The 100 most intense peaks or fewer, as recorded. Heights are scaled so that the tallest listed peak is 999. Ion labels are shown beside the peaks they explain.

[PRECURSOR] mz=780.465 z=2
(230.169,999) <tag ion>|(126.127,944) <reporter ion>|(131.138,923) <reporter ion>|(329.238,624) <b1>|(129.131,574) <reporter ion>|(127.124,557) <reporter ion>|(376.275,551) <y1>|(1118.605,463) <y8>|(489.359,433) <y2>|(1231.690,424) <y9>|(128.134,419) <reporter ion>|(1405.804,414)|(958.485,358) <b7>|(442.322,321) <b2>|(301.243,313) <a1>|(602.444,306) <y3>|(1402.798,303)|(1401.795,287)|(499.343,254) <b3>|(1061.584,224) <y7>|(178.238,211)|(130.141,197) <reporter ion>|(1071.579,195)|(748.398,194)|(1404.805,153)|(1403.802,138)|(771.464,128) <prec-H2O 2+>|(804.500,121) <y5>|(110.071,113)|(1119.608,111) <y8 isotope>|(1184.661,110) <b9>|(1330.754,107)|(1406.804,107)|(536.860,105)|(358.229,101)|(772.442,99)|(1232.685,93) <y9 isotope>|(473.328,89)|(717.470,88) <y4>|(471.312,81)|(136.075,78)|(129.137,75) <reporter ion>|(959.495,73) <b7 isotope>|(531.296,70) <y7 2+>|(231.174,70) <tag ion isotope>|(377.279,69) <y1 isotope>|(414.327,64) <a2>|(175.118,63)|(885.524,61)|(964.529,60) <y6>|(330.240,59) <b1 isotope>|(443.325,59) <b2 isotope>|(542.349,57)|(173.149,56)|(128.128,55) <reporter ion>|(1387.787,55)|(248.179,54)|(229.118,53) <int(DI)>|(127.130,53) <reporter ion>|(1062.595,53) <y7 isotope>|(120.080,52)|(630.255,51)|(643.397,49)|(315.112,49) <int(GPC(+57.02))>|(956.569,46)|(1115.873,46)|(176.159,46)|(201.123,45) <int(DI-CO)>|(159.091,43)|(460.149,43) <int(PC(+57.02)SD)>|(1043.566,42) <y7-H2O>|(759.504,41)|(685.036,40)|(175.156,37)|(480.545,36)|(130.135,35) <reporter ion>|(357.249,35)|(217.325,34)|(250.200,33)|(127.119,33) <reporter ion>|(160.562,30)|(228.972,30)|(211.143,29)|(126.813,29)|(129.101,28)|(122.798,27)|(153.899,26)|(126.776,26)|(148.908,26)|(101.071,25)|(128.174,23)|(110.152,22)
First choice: (+229.16)-VLGPC(+57.02)SDILK(+229.16) - firm, 99%
Formula: C64[13C]8H124N14[15N]2O19S; Calculated monoisotopic mass: 1558.9158 Da; Backbone bonds with an ion: 9 of 9; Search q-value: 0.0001; Protein: cAMP-dependent protein kinase type I-alpha regulatory subunit (PRKAR1A, A0ABI7X0D1); Observed mass: 1558.915 Da; Order not fixed by the main ion series: none

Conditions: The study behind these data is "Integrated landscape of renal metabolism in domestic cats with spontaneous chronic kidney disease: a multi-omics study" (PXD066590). Derived from Felis catus. Recorded for this sample: material: kidney cortex. Protein digestion was performed with trypsin. The spectra were recorded on Orbitrap Fusion Lumos.